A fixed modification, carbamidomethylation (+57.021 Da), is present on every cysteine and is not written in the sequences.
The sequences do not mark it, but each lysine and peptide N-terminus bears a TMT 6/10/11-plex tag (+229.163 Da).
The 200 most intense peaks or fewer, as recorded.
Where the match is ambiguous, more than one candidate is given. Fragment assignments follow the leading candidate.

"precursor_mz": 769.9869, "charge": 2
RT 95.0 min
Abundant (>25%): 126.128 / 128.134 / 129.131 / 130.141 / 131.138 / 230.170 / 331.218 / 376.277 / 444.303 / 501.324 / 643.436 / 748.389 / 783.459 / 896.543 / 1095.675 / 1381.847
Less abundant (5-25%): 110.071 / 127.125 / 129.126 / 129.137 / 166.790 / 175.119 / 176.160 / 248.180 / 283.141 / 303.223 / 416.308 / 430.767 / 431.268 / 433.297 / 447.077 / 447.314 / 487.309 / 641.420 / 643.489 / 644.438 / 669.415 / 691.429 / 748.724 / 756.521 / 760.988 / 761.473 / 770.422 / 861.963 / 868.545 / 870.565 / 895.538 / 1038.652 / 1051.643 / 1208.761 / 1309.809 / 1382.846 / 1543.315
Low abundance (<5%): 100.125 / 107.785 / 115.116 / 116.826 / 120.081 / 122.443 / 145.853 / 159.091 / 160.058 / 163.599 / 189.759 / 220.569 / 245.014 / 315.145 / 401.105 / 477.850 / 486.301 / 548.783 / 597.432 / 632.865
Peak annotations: y1 at 376.277; y2 at 447.314; y4 at 643.436; y5 at 756.521; y6 at 870.565; y8 at 1038.652; y9 at 1095.675; y10 at 1208.761; b1 at 331.218; b2 at 444.303; b3 at 501.324; b5 at 669.415; b6 at 783.459; b7 at 896.543; a1 at 303.223; a2 at 416.308; a5 at 641.420; a7 at 868.545; parent-H2O^2+ at 760.988; parent-NH3^2+ at 761.473; internal PAN at 283.141; cleaved tag at 230.170; reporter ion at 126.128; reporter ion at 127.125; reporter ion at 128.134; reporter ion at 129.126; reporter ion at 129.131; reporter ion at 129.137; reporter ion at 130.141; reporter ion at 131.138; y4 13C at 644.438
Peptide candidates:
* TLGPANLPVAK: almost certain, 99%
Elemental formula: C65[13C]8H125N15[15N]2O18
Intensity explained: 74%
Cleavages seen: 8 of 10
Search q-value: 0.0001
Source protein: Angiotensin-converting enzyme (ACE, A0ABI7Z7Y4)
Protein positions: 135-145
Taxon: Felis catus
Precursor neutral mass: 1537.959 Da
Residues the ladder does not order: P4-A5, P8-V9

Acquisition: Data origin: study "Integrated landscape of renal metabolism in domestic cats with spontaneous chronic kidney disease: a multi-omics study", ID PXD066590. In terms of species, the sample is from Felis catus. Sample details: material: kidney medulla. Digestion protease: trypsin. The experiment used Orbitrap Fusion Lumos as its mass spectrometer.